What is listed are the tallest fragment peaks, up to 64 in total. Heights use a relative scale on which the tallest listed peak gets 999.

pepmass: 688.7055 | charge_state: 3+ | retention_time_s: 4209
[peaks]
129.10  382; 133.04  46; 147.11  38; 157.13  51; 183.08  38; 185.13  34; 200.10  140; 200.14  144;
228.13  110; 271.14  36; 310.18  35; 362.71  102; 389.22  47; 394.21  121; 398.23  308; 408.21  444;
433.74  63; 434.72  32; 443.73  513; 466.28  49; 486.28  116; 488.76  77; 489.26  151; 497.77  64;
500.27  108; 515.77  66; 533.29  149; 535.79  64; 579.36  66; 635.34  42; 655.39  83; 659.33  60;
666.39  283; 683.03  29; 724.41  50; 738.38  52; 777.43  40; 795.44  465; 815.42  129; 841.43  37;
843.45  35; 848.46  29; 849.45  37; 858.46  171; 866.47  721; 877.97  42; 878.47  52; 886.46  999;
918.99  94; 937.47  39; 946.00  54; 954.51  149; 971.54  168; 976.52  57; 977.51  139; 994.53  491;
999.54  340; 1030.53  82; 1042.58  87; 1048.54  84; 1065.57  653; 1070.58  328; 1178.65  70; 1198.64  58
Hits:
- [Carbamidomethyl]-VATRGLC[Carbamidomethyl]AIAQAESLRYK [70%]
Neutral mass: 2063.095 Da
Fragment assignments: 129.10 (a1), 133.04 (imm(C(cam))), 147.11 (y1), 157.13 (int(AI-28)), 185.13 (int(AI)), 200.10 (int(AQ)), 200.14 (a2), 228.13 (b2), 271.14 (int(AQA)), 310.18 (y2), 389.22 (y6-18^2), 408.21 (b7^2), 433.74 (y7^2), 434.72 (b8-18^2), 443.73 (b8^2), 466.28 (y3), 488.76 (y8-18^2), 489.26 (y8-17^2), 497.77 (y8^2), 500.27 (b9^2), 533.29 (y9^2), 535.79 (b10^2), 579.36 (y4), 635.34 (b12^2), 655.39 (b6), 666.39 (y5), 683.03 (parent-17^3), 777.43 (y6-18), 795.44 (y6), 815.42 (b7), 848.46 (y7-18), 849.45 (y7-17), 858.46 (a8), 866.47 (y7), 877.97 (b16^2), 878.47 (b16^2+i), 886.46 (b8), 918.99 (y16^2), 946.00 (y17-17^2), 954.51 (y17^2), 971.54 (a9), 976.52 (y8-18), 977.51 (y8-17), 994.53 (y8), 999.54 (b9), 1042.58 (a10), 1048.54 (y9-17), 1065.57 (y9), 1070.58 (b10), 1178.65 (y10), 1198.64 (b11)

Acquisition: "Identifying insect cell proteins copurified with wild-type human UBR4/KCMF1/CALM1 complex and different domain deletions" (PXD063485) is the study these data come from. Sampled organism(s): Trichoplusia ni. Sample details: strain: High Five cells; material: purified recombinant human UBR4/KCMF1/CALM1 complex with copurified insect proteins; extract: HisTrap affinity and size-exclusion purification. Digestion was done with trypsin. The mass spectrometer used was Orbitrap Exploris 480, with HCD as the fragmentation method.